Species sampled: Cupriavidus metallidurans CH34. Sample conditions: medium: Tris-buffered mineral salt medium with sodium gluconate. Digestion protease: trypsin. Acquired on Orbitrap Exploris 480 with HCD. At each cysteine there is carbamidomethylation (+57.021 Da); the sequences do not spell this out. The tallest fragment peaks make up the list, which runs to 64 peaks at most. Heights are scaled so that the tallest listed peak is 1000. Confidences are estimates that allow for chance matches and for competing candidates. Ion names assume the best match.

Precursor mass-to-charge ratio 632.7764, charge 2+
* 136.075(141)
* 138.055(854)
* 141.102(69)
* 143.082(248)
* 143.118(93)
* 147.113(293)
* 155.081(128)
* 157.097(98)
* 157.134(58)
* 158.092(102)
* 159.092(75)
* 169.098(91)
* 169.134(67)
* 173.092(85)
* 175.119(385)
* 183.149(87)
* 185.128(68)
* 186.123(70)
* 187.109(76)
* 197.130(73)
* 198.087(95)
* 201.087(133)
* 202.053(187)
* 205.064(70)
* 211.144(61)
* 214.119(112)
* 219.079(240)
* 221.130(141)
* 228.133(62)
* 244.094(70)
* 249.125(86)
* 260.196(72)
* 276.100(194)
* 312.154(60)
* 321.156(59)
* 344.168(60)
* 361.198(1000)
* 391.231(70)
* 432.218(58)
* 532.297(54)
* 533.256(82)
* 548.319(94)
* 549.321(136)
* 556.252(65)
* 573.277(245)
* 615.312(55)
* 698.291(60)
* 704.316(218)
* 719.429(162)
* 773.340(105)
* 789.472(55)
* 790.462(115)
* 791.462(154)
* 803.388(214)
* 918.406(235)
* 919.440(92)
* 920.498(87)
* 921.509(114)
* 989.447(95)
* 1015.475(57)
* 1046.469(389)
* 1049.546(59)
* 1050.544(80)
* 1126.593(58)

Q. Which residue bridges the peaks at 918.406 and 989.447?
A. The residue matching the gap of 71.041 is alanine (A), residue mass 71.037.

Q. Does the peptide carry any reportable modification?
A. Yes. To be listed: oxidation on M2.

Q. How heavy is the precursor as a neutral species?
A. 1263.538 Da [(m/z − 1.00728) × 2].

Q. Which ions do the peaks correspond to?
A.
- 361.20: y2
- 1046.47: y9
- 175.12: y1
- 573.28: y4
- 219.08: b2
- 918.41: y7
- 704.32: y5
- 803.39: y6
- 276.10: b3
- 155.08: b2-CH4SO
- 158.09: y1-NH3
- 989.45: y8
- 159.09: Imm-W
- 244.09: internal GAD
- 556.25: y4-NH3
- 344.17: y2-NH3

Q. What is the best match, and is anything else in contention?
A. AM(ox)GADVMPDWR, 0.99

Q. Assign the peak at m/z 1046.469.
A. m/z 1046.469 represents y9, namely the last 9 residues (GADVMPDWR), charge 1+.

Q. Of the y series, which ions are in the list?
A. y1, y2, y4, y5, y6, y7, y8 and y9.

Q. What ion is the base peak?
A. The signal at m/z 361.198 is annotated y2: the last 2 residues (WR), charge 1+.